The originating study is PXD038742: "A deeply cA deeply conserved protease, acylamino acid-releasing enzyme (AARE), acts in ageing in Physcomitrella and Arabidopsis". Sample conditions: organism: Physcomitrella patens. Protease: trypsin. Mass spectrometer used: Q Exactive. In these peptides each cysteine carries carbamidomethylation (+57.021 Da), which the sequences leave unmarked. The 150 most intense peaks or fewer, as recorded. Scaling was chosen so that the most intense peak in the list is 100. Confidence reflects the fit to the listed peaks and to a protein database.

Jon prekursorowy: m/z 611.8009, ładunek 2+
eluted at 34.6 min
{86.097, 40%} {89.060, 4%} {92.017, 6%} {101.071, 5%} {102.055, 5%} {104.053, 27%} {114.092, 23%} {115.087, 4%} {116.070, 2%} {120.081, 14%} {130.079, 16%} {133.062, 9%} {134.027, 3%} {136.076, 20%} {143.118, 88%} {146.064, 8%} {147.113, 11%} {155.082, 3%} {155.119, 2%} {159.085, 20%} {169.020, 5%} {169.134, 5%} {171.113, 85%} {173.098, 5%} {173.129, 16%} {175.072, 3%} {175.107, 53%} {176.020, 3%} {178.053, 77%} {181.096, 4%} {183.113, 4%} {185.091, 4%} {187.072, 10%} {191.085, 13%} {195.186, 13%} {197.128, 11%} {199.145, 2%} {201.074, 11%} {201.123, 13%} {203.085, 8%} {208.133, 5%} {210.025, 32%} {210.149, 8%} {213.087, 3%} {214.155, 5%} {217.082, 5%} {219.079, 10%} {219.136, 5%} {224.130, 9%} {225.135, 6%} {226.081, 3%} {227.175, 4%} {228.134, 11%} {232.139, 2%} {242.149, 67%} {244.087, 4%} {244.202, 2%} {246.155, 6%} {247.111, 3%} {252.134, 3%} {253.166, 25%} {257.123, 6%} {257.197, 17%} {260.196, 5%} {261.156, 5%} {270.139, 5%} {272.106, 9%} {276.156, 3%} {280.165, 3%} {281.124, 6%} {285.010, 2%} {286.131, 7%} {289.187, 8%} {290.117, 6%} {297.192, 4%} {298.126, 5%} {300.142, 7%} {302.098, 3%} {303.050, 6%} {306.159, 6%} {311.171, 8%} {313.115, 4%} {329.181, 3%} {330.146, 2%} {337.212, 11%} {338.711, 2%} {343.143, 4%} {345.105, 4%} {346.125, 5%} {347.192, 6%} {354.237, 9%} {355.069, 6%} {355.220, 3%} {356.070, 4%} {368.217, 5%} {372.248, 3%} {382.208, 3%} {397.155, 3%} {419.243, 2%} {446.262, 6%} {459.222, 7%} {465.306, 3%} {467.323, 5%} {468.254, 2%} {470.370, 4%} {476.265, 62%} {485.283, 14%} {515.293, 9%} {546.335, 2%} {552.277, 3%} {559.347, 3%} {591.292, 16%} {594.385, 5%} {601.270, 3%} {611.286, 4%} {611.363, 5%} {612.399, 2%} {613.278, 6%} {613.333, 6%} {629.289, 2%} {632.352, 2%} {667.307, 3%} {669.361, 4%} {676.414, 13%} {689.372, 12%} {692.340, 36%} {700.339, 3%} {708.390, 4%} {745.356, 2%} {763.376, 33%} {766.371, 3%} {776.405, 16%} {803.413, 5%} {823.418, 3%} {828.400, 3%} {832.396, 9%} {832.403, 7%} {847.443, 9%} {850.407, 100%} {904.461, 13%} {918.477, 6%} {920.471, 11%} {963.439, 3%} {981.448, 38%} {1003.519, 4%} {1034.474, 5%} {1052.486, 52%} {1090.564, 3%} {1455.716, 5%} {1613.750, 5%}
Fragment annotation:
| m/z | ion |
|---|---|
| 306.159 | y2 |
| 419.243 | y3 |
| 476.265 | y4 |
| 591.292 | y5 |
| 692.340 | y6 |
| 763.376 | y7 |
| 850.407 | y8 |
| 981.448 | y9 |
| 1052.486 | y10 |
| 171.113 | b2 |
| 242.149 | b3 |
| 832.396 | y8-H2O |
| 963.439 | y9-H2O |
| 1034.474 | y10-H2O |
| 143.118 | a2 |
| 214.155 | a3 |
| 191.085 | int(MS-CO) |
| 203.085 | int(AM) |
| 217.082 | int(TD) |
| 219.079 | int(MS) |
| 272.106 | int(AMS-H2O) |
| 290.117 | int(AMS) |
| 86.097 | immonium L/I |
| 104.053 | immonium M |
Potential peptides:
#1 AVAMSATDGLMR (prob. 0.99)
Formula: C49H87N15O17S2
Mass error: +2.2 ppm
Intensity explained: 44%
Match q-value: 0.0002
Protein: ATP synthase subunit beta, chloroplastic (atpB, P80658)
Position in protein: 76-87
Residues whose order the peaks leave open: A1-V2, M11-R12